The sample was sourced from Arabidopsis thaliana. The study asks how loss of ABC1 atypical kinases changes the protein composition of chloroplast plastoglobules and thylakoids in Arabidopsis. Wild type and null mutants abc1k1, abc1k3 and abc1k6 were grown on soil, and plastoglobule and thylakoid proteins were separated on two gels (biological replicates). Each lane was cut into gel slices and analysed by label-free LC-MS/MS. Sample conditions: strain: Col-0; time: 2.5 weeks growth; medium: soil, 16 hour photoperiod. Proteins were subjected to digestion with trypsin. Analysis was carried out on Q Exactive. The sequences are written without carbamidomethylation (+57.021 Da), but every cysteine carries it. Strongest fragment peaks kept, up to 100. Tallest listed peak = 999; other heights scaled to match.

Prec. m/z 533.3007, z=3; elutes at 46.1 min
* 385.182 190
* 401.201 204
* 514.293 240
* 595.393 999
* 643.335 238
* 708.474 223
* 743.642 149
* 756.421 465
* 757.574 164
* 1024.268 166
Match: AETVLEIGVGTGPNLK (confidence 60%); ITGEILEIVAGANAQV (confidence 15%)
Another sequence also explains some of the peaks.
Precursor neutral mass: 1596.880 Da
What each peak is, assuming the first:
m/z 756.421: b7
m/z 514.293: b5
m/z 643.335: b6
m/z 401.201: b4